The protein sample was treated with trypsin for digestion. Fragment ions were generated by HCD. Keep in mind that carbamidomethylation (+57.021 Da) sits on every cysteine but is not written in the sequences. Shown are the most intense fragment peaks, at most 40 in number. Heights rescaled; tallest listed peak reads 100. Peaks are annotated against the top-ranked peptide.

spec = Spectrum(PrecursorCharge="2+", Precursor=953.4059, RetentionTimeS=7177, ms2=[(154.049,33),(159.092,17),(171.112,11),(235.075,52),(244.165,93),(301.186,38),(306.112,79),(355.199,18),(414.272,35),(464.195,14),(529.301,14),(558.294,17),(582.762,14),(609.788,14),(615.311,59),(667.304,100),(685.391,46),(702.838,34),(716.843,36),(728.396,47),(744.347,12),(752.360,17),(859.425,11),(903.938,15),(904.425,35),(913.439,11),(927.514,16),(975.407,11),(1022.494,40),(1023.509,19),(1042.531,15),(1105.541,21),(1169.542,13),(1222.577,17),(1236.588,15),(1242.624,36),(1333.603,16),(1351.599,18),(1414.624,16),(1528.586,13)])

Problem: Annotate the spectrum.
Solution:
159.092,imm. W
171.112,internal-LG
235.075,b2
244.165,y2
306.112,b3
355.199,y3-H2O
558.294,y6
615.311,y7
728.396,y8
859.425,y9
1022.494,y10
1105.541,y11-CH4SO
1169.542,y11
1414.624,y13

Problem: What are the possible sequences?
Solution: SM(ox)AWNMM(ox)YMLGGGAEPK
Match probability: 95%
Alternative assignments: nothing close

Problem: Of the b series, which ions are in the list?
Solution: b2 and b3.

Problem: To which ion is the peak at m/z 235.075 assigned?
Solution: That's b2 at m/z 235.075, in other words the first 2 residues (SM), charge 1+.

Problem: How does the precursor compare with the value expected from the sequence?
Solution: We calculate m/z 953.4037, so the error is +2.3 ppm.

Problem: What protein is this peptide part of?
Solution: Citrate synthase (B9G79_15575, A0A1Z3NBN3, Bdellovibrio bacteriovorus), residues 158 to 174.